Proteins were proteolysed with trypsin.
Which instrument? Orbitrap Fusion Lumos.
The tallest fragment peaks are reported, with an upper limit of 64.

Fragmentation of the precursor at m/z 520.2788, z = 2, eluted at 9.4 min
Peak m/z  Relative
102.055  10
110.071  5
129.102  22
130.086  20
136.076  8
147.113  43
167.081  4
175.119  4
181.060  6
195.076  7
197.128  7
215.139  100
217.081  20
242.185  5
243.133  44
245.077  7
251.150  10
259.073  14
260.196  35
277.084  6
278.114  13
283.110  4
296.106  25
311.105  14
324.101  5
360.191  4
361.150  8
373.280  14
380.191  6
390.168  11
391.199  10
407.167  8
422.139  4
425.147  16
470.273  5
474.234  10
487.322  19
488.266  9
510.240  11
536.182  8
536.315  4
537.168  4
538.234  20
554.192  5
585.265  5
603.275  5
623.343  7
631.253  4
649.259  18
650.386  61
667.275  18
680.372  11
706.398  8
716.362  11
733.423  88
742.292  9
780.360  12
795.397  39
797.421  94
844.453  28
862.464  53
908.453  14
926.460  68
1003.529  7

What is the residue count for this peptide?
It contains 8 residues.

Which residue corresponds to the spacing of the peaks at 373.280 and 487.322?
They sit 114.042 apart, and that matches asparagine (N) (residue mass 114.043).

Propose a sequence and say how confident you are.
1. LEM[+15.9949]YNILK (secure, 99%)

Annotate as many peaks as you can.
102.055 is E immonium | 129.102 is y1-H2O | 130.086 is y1-NH3 | 136.076 is Y immonium | 147.113 is y1 | 215.139 is a2 | 242.185 is y2-H2O | 243.133 is b2 | 259.073 is internal EM[+15.9949]-H2O | 260.196 is y2 | 277.084 is internal EM[+15.9949] | 278.114 is internal YN | 283.110 is internal M[+15.9949]Y-CO | 311.105 is internal M[+15.9949]Y | 373.280 is y3 | 390.168 is b3 | 391.199 is internal YNI | 425.147 is internal M[+15.9949]YN | 487.322 is y4 | 538.234 is internal M[+15.9949]YNI | 554.192 is internal EM[+15.9949]YN | 603.275 is b5-CH4SO | 649.259 is b5-H2O | 650.386 is y5 | 667.275 is b5 | 716.362 is b6-CH4SO | 733.423 is y6-CH4SO | 780.360 is b6 | 797.421 is y6 | 862.464 is y7-CH4SO | 908.453 is y7-H2O | 926.460 is y7

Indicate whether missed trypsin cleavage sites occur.
Missed sites: 0.

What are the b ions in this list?
b2, b3, b5 and b6.

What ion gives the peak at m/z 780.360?
At m/z 780.360: b6, corresponding to the first 6 residues (LEMYNI), charge 1+.

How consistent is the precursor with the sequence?
Error +1.0 ppm vs. calculated m/z 520.2783.